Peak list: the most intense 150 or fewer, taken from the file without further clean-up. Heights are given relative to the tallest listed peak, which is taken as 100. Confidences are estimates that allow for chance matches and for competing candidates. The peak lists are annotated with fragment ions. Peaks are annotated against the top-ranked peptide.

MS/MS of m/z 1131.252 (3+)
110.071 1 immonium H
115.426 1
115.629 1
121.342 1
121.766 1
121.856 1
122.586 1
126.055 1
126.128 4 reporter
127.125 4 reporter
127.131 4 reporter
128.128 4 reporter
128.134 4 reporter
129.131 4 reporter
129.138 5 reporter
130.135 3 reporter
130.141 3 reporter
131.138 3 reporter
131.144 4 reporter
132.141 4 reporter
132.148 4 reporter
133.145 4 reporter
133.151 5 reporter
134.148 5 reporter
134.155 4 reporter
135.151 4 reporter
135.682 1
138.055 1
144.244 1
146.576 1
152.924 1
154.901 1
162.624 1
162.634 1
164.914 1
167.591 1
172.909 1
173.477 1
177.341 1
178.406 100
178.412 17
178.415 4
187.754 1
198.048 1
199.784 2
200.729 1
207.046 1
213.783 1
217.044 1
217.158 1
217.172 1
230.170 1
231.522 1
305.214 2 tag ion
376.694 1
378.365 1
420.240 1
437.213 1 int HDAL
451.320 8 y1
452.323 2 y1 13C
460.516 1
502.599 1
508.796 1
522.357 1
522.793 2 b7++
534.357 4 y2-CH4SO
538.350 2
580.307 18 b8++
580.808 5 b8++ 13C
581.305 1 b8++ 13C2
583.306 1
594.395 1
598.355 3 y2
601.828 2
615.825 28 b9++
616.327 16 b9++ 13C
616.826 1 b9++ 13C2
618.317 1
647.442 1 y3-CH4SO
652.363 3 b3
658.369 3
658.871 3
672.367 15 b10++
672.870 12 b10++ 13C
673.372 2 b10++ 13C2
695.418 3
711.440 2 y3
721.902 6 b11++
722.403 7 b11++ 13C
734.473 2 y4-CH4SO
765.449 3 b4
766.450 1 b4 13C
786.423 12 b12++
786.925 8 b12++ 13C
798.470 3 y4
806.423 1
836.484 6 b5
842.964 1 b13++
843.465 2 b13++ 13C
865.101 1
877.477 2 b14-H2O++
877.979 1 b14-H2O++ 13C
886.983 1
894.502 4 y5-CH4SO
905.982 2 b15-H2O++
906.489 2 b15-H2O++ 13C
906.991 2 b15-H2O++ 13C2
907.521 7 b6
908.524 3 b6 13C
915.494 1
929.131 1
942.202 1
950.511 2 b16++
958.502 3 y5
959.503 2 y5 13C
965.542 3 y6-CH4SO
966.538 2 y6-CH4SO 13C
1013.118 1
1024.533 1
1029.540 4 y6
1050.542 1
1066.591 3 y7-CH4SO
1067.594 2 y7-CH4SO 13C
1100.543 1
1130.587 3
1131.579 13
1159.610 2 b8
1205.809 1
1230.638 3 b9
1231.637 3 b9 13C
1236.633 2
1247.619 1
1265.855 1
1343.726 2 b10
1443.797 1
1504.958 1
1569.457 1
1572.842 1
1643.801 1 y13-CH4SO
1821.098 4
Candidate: (+304.21)-FEALAAHDALVELSGAM(+15.99)NTTAC(+57.02)SLM(+15.99)K(+304.21)
How sure: 90%
Modifications: a TMTpro tag on the N-terminus, oxidation on M17, carbamidomethylation on C22, oxidation on M25 and a TMTpro tag on K26 | Calculated monoisotopic mass: 3390.7119 Da | Protein match: Fumarate hydratase, mitochondrial (FH, P07954) | Location: 312-337 | Species: Homo sapiens

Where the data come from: In terms of species, the sample is from Homo sapiens. The enzyme used for digestion was trypsin. Instrument: Orbitrap Fusion Lumos, HCD.